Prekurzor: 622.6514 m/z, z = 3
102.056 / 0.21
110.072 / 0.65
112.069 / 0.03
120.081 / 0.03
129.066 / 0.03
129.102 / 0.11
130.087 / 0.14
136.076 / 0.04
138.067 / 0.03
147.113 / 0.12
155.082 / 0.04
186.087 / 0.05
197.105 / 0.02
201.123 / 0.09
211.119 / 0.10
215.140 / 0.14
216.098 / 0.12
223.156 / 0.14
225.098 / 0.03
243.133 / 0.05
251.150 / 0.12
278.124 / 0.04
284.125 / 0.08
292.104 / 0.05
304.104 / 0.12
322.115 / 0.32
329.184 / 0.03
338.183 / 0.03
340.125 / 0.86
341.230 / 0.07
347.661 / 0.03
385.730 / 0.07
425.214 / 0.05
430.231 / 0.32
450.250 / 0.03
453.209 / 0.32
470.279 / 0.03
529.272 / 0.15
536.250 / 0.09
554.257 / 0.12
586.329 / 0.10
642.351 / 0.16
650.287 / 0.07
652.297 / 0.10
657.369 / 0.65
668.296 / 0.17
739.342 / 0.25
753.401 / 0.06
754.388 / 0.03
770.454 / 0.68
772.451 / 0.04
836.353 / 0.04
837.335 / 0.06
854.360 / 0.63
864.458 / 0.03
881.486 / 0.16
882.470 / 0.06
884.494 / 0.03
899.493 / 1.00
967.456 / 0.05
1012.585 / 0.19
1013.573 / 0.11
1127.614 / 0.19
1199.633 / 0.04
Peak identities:
- 102.06: imm E
- 110.07: imm H
- 129.10: y1-H2O
- 130.09: y1-NH3
- 147.11: y1
- 155.08: internal PG
- 186.09: internal NA
- 197.11: internal SH-CO
- 215.14: internal IT
- 216.10: internal TN
- 223.16: internal HI-CO
- 225.10: internal SH
- 243.13: internal IE
- 251.15: internal HI
- 284.13: internal PGE
- 322.12: b3-H2O
- 329.18: y6(2+)
- 338.18: internal SHI
- 340.13: b3
- 341.23: internal IAR
- 385.73: y7(2+)
- 425.21: a4
- 430.23: y4
- 450.25: y8(2+)
- 453.21: b4
- 536.25: b5-H2O
- 554.26: b5
- 586.33: y5
- 650.29: b6-H2O
- 657.37: y6
- 668.30: b6
- 739.34: b7
- 770.45: y7
- 836.35: b8-H2O
- 837.34: b8-NH3
- 854.36: b8
- 881.49: y8-H2O
- 882.47: y8-NH3
- 899.49: y8
- 967.46: b9
- 1012.59: y9
- 1127.61: y10
Assignment: DSHITNADIEIARPGEK
Chance of being right: 99%
Other possibilities: -
Modifications: none
Calculated monoisotopic mass: 1864.9279 Da
Share of listed intensity explained: 86%
Protein match: Glycine reductase complex proprotein (TPE_0063, S6A2E9)
Neutral mass: 1864.932 Da
Stretches of unproven order: D1-H3, P14-E16

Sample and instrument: Sample details: organism: Treponema pedis; material: cell pellet. The digest was prepared with trypsin. What were the spectra measured on? Q Exactive.